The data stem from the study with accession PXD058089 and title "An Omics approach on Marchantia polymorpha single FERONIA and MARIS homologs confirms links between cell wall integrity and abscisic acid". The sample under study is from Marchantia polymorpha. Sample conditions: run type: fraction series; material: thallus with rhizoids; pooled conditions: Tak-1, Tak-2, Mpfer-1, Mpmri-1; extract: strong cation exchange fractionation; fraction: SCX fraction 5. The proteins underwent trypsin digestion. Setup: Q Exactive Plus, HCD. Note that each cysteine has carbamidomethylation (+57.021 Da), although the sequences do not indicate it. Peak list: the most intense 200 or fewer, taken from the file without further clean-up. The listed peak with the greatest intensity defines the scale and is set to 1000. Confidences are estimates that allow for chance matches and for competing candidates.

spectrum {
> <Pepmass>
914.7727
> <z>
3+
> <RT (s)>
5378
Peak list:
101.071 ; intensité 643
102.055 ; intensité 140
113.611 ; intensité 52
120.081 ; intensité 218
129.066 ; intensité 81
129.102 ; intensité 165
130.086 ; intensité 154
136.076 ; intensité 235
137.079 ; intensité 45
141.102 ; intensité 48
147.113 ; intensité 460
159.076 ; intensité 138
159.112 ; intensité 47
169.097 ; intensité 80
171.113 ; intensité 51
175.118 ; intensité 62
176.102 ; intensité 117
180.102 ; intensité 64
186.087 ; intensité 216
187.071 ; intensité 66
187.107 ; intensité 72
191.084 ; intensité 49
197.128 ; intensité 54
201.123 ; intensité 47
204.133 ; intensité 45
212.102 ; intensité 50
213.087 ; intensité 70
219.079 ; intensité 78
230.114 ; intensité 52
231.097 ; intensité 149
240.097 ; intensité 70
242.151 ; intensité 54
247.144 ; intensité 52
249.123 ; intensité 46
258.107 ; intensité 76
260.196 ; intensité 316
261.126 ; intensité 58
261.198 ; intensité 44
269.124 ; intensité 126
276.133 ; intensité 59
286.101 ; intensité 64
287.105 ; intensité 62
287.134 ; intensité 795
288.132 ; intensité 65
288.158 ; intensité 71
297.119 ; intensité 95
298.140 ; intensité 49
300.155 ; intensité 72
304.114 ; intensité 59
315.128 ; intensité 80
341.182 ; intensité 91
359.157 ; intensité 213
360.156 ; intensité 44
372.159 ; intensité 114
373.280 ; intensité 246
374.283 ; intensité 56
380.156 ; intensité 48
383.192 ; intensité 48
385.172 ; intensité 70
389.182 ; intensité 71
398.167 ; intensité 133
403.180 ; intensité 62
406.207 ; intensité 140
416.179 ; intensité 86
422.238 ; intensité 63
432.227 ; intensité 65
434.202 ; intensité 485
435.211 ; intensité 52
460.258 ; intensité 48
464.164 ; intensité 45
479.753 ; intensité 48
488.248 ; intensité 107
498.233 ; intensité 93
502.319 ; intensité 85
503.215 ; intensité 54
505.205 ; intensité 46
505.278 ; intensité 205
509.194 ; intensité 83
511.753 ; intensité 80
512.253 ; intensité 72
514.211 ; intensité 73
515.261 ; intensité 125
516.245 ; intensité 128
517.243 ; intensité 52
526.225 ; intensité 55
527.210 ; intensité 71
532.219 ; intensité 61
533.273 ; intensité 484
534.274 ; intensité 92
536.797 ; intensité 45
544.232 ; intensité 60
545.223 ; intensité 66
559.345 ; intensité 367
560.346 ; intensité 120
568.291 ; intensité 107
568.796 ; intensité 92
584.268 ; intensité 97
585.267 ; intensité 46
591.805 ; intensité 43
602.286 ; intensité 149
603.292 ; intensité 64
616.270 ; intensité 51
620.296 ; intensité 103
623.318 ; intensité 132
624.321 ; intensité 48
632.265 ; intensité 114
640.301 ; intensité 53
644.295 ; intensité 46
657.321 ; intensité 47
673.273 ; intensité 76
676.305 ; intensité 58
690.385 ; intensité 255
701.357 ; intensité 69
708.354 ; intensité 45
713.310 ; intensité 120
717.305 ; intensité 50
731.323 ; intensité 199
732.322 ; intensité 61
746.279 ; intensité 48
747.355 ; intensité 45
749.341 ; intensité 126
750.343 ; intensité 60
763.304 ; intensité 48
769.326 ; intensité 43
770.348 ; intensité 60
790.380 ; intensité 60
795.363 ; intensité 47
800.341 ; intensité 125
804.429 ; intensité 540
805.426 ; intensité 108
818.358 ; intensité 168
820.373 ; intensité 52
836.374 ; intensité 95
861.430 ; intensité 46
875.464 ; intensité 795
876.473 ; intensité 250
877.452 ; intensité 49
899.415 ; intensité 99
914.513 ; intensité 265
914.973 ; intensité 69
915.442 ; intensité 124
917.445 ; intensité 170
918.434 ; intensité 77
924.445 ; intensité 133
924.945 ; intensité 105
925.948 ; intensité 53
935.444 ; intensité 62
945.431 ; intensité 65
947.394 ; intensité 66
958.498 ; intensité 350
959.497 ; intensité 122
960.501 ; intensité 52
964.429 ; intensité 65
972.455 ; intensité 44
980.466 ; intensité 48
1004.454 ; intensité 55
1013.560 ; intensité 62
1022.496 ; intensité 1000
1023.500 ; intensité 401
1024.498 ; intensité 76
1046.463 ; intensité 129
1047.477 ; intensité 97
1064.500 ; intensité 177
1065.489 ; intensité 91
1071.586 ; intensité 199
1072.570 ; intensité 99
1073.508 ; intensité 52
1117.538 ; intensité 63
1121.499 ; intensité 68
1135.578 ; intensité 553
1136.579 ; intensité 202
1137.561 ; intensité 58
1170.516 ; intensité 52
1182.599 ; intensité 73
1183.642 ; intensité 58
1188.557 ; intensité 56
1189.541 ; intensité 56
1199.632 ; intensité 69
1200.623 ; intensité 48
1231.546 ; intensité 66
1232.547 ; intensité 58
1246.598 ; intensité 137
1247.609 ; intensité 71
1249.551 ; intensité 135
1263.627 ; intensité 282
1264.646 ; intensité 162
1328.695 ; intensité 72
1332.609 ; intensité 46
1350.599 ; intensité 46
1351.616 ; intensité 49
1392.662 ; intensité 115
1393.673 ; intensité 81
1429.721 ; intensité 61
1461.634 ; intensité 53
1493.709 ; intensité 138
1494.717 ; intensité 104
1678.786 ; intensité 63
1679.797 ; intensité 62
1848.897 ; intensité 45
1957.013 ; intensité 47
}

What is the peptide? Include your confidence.
- TGQFVSESVEGQTEQIM[Oxidation]ANMGEILK: 0.99

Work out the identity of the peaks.
101.071 immonium Q, 102.055 immonium E, 120.081 immonium F, 129.102 y1-H2O, 130.086 y1-NH3, 147.113 y1, 159.076 b2, 159.112 VS-CO internal, 169.097 VS-H2O internal, 186.087 GQ internal, 187.071 EG internal, 187.107 VS internal, 191.084 M[Oxidation]A-CO internal, 212.102 QT-H2O internal, 213.087 TE-H2O internal, 219.079 M[Oxidation]A internal, 230.114 QT internal, 231.097 TE internal, 240.097 EQ-H2O internal, 242.151 QI internal, 247.144 FV internal, 258.107 EQ internal, 260.196 y2, 261.126 IM[Oxidation] internal, 261.198 y2 M+1, 269.124 b3-H2O, 276.133 QF internal, 286.101 SES-H2O internal, 287.134 b3, 297.119 EGQ-H2O internal, 300.155 GEI internal, 304.114 SES internal, 315.128 EGQ internal, 359.157 QTE internal, 373.280 y3, 374.283 y3 M+1, 389.182 QIM[Oxidation] internal, 403.180 VSES internal, 406.207 a4, 416.179 EGQT internal, 434.202 b4, 464.164 M[Oxidation]ANM internal, 479.753 y9-CH4SO++, 502.319 y4, 505.278 a5, 511.753 y9++, 512.253 y9++ M+1, 515.261 b5-H2O, 516.245 b5-NH3, 533.273 b5, 534.274 b5 M+1, 559.345 y5, 560.346 y5 M+1, 568.291 y10++, 568.796 y10++ M+1, 602.286 b6-H2O, 603.292 b6-H2O M+1, 620.296 b6, 623.318 y11-H2O++, 690.385 y6, 731.323 b7-H2O, 732.322 b7-H2O M+1, 747.355 y13++, 749.341 b7, 750.343 b7 M+1, 804.429 y7, 805.426 y7 M+1, 818.358 b8-H2O, 836.374 b8, 875.464 y8, 876.473 y8 M+1, 917.445 b9-H2O, 918.434 b9-NH3, 935.444 b9, 958.498 y9-CH4SO, 959.497 y9-CH4SO M+1, 960.501 y9-CH4SO M+2, 1022.496 y9, 1023.500 y9 M+1, 1024.498 y9 M+2, 1046.463 b10-H2O, 1064.500 b10, 1071.586 y10-CH4SO, 1121.499 b11, 1135.578 y10, 1136.579 y10 M+1, 1231.546 b12-H2O, 1232.547 b12-H2O M+1, 1246.598 y11-NH3, 1247.609 y11-NH3 M+1, 1249.551 b12, 1263.627 y11, 1332.609 b13-H2O, 1350.599 b13, 1392.662 y12, 1393.673 y12 M+1, 1429.721 y13-CH4SO, 1461.634 b14-H2O, 1493.709 y13, 1494.717 y13 M+1, 1678.786 y15, 1679.797 y15 M+1

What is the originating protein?
Uncharacterized protein (AXG93_4360s1080, A0A176W1C2), residues 40 to 64.